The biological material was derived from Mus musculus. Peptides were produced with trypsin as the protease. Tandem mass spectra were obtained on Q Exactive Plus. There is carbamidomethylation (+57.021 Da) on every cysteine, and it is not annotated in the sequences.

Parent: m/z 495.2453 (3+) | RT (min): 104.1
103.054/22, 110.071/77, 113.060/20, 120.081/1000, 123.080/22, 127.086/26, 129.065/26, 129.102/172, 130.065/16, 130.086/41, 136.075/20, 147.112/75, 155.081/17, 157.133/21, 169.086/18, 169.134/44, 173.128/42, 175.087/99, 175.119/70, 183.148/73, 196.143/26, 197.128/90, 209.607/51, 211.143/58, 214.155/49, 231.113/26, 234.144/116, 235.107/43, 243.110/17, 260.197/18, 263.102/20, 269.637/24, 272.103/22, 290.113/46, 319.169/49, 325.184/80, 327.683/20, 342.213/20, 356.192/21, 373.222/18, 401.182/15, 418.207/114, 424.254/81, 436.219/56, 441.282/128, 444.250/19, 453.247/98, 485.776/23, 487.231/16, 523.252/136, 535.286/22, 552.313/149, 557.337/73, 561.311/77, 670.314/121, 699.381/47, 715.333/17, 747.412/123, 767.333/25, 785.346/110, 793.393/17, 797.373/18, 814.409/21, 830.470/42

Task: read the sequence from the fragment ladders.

The precursor at m/z 495.2453 with charge 3+ has a neutral mass of 1482.714 Da.

y ladder as read from the C-terminus, with water plus a proton (19.018) as the base:
y1 147.112: +128.094 = K
y2 234.144: +87.032 = S
y 436.219: +202.075 = a gap (could be A + M, or D + S, in either order)
y 523.252: +87.033 = S
y 670.314: +147.062 = F
y 785.346: +115.032 = D
MH+ minus the last y ion: 698.38 = an unresolved gap

Reading from the N-terminal end, the b series starts at a proton (1.007):
b2 197.128: +196.121 = a gap (could be P + V, in either order)
b4 424.254: +227.126 = a gap (could be A + R, or L/I + N, or Q + V, in either order)
b5 552.313: +128.059 = Q
b6 699.381: +147.068 = F
b7 814.409: +115.028 = D

So far the sequence reads <gap 196.121><gap 227.126>QFDFS<gap 202.075>SK, with masses in place of the unread parts.

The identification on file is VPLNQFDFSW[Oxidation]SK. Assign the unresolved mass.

196.121 Da is VP, whose residues add up to 196.121.
227.126 Da is LN, whose residues add up to 227.127.
202.075 Da is W[Oxidation], whose residues add up to 202.074.
Whole peptide: calculated 1482.714 Da, measured 1482.714.

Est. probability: 90%
What each peak is: y1 +K (147.112); y2 +S (234.144); y3 +W[Oxidation] (436.219); y4 +S (523.252); y5 +F (670.314); y6 +D (785.346); b2 +VP (197.128); b4 +LN (424.254); b5 +Q (552.313); b6 +F (699.381); b7 +D (814.409); y1-H2O (129.102); y1-NH3 (130.086); y3-H2O (418.207); y3-H2O^2 (209.607); y6-H2O (767.333); b5-NH3 (535.286); b7-NH3 (797.373); a2 (169.134); PL-CO internal (183.148); PL internal (211.143); FS internal (235.107); NQ internal (243.110); FD internal (263.102); SW[Oxidation]-H2O internal (272.103); SW[Oxidation] internal (290.113); PLN internal (325.184); LNQ internal (356.192); PLNQ internal (453.247); F immonium (120.081)